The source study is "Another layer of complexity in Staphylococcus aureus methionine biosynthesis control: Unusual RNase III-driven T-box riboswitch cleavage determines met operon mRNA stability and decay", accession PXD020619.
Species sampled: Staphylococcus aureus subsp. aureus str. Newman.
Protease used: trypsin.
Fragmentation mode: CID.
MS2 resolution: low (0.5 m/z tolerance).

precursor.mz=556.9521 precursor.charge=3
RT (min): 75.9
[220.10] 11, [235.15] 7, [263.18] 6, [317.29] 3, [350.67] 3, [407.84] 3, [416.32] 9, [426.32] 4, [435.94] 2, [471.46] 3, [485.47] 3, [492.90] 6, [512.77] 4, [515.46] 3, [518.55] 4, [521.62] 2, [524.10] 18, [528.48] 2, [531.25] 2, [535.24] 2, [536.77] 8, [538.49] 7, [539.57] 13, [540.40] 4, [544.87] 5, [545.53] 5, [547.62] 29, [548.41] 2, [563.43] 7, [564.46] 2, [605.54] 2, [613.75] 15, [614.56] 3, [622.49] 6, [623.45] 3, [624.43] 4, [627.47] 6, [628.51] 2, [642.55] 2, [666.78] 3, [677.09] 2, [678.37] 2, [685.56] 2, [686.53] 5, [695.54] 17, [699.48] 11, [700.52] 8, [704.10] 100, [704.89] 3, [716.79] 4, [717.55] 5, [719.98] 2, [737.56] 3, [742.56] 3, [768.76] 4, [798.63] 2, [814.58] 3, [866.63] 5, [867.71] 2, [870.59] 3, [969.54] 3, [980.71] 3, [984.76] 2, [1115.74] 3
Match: [+26.0157]-VHYQMGLNHFVAAR (favoured, 80%)
Neutral mass: 1667.834 Da
Fragment assignments: 704.10 [y12++], 695.54 [y12-NH3++], 613.75 [y11-NH3++ or y11-H2O++], 416.32 [y4], 563.43 [y5], 235.15 [a2], 627.47 [b10++], 263.18 [b2], 492.90 [y9++], 622.49 [y11++], 426.32 [b3], 969.54 [b8], 814.58 [y7], 1115.74 [y10], 317.29 [y3], 485.47 [b8++], 407.84 [y7++], 742.56 [b6], 677.09 [b11++], 564.46 [y5 isotope]